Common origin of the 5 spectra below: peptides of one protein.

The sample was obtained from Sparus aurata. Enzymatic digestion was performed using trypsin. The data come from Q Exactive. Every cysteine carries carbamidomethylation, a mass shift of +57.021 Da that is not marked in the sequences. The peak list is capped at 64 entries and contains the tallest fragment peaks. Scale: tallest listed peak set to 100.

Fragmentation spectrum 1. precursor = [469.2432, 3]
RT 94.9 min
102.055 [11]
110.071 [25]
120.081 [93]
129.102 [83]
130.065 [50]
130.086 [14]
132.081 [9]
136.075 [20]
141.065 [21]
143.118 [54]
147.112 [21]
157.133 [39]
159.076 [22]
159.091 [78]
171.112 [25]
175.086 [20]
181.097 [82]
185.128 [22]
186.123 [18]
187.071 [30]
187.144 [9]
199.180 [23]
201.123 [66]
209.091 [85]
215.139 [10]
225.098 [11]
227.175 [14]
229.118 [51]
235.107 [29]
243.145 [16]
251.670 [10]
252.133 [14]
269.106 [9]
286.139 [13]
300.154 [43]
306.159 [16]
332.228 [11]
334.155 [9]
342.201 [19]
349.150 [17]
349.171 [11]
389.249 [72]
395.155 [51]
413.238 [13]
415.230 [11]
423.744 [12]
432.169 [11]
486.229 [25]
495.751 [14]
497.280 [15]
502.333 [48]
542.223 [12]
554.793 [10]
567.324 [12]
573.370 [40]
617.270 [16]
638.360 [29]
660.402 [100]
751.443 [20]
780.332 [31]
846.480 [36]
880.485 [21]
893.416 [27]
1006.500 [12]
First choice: EPADFWSALGGKK [very strong, 99%]
Marked peaks:
660.40,y7
120.08,Imm-F
209.09,b2-H2O
129.10,y1-H2O
159.09,Imm-W
389.25,y4
395.16,b4-H2O
502.33,y5
573.37,y6
846.48,y8
147.11,y1
243.15,int GGK
617.27,int PADFW
497.28,y9++
130.09,y1-NH3
423.74,y8++
542.22,b5-H2O
415.23,y8-NH3++
102.06,a1
332.23,y3
251.67,y5++
554.79,y10++

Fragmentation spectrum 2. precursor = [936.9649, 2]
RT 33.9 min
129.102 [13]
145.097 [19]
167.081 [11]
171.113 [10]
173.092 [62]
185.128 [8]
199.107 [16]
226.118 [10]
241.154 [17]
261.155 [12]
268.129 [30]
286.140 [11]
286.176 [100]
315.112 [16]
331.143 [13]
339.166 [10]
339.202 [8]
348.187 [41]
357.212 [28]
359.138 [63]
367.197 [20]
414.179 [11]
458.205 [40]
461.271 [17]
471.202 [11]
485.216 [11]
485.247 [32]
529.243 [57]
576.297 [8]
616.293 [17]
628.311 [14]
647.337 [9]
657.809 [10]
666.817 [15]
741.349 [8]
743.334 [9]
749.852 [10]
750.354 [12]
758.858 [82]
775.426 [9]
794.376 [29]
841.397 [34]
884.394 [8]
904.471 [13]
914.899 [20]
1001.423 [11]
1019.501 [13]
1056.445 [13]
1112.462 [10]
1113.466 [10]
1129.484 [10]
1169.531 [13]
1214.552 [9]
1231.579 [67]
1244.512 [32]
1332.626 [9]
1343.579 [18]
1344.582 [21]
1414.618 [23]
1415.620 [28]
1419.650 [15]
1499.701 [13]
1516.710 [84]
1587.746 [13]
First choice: TAIAPSTPDDEKADISNK [very strong, 99%]
Marked peaks:
286.18,b3
1516.71,y14
758.86,y14++
1231.58,y11
173.09,b2
348.19,y3
268.13,int PST-H2O
794.38,y15++
357.21,b4
145.10,a2
461.27,y4
616.29,y11++
199.11,int TP
1419.65,y13
666.82,y12++
1019.50,y9
1587.75,y15
129.10,y1-H2O
904.47,y8
750.35,y14-H2O++ isotope
261.16,y2
286.14,int PST
657.81,y12-H2O++
749.85,y14-H2O++
171.11,int TP-CO
775.43,y7
1332.63,y12
1214.55,y11-NH3
647.34,y6
339.20,b4-H2O
185.13,int AI
576.30,y5

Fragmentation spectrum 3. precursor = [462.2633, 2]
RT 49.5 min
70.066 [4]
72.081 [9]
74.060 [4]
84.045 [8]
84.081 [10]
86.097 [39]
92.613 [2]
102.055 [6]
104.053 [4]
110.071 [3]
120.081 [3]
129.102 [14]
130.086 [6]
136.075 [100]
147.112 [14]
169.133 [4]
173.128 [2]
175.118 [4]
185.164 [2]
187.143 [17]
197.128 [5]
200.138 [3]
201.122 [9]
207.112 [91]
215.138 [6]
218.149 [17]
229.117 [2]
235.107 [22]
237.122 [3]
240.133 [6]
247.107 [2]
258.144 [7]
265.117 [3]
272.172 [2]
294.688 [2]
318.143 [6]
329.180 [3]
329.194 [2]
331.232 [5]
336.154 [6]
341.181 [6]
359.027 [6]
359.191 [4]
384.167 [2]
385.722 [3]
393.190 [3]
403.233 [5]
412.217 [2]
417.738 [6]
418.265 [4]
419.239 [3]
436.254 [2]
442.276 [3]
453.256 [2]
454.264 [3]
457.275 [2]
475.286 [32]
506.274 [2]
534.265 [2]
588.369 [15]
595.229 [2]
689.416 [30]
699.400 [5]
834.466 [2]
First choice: AYTIGSIAK [very strong, 99%]
Marked peaks:
136.08,Imm-Y
207.11,a2
86.10,Imm-L/I
475.29,y5
689.42,y7
235.11,b2
218.15,y2
187.14,int TI-CO
588.37,y6
129.10,y1-H2O
147.11,y1
84.08,Imm-K-NH3
201.12,y2-NH3
258.14,int IGS
215.14,int TI
130.09,y1-NH3
318.14,b3-H2O
336.15,b3
417.74,y8-H2O++
240.13,int IGS-H2O
331.23,y3
197.13,int TI-H2O
359.19,int TIGS
418.27,y4
74.06,Imm-T
329.18,int GSIA
237.12,int YT-CO
265.12,int YT
200.14,y2-H2O
453.26,precursor-H2O++
294.69,y6++
457.28,y5-H2O
834.47,y8-H2O
247.11,int YT-H2O

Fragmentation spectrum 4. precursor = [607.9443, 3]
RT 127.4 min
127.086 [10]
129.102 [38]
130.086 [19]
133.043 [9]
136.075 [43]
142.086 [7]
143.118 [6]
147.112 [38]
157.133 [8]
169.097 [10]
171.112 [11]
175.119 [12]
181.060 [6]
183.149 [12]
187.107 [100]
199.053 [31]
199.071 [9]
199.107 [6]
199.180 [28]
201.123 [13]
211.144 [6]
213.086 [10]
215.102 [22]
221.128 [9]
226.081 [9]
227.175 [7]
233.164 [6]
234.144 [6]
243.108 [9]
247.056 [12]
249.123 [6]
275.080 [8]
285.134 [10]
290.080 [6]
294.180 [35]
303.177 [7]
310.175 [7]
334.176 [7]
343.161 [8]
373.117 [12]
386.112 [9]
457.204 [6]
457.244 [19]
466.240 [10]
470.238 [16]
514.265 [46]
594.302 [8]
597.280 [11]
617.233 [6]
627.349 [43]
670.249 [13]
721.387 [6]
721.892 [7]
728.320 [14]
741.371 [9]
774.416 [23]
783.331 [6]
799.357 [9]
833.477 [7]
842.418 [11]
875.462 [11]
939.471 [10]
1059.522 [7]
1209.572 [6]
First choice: DVQNCESNTFLGYFK [very strong, 99%]
Marked peaks:
187.11,a2
514.27,y4
627.35,y5
136.08,Imm-Y
129.10,y1-H2O
147.11,y1
294.18,y2
774.42,y6
215.10,b2
130.09,y1-NH3
457.24,y3
875.46,y7
171.11,int LG
243.11,int QN
133.04,Imm-C(cam)
343.16,b3
275.08,int NC
1059.52,y9-NH3
334.18,int LGY
143.12,int LG-CO
290.08,int CE
457.20,b4
617.23,b5
249.12,y4-NH3++

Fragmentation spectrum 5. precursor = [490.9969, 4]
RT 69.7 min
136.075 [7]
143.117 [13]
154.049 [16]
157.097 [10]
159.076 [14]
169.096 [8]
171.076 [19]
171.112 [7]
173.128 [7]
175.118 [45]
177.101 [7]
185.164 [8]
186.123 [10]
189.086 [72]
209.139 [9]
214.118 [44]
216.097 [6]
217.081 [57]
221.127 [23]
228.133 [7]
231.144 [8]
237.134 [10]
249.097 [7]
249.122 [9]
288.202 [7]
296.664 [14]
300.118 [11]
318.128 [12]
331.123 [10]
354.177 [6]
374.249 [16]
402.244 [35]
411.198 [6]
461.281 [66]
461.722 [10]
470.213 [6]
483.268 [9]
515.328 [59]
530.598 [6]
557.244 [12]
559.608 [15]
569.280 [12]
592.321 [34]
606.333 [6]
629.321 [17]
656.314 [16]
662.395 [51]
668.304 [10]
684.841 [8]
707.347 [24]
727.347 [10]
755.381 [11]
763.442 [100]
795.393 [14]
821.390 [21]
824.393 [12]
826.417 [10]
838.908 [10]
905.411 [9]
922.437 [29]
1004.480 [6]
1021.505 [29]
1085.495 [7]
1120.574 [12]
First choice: GGVASGFQHVVTNDMSAKR [very strong, 99%]
Marked peaks:
461.28,y4
175.12,y1
214.12,b3
592.32,y5
922.44,y8
1021.51,y9
707.35,y6
821.39,y7
629.32,y11++
374.25,y3
559.61,y15+++
296.66,y5++
795.39,y14++
1120.57,y10
838.91,y15++
331.12,int TND
186.12,a3
461.72,y8++
905.41,y8-NH3
684.84,y12-NH3++
231.14,y4++
228.13,int GVA
354.18,y6++
1004.48,y9-NH3
530.60,y14+++
470.21,int GFQH
216.10,int ASG
411.20,y7++

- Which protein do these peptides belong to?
  Scinderin like b (scinlb, A0A671XT38).

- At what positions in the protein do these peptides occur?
  DVQNCESNTFLGYFK (145-159), GGVASGFQHVVTNDMSAKR (167-185), TAIAPSTPDDEKADISNK (275-292), AYTIGSIAK (405-413), EPADFWSALGGKK (637-649).

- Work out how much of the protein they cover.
  The protein has 784 residues and they cover 74 of them (9%).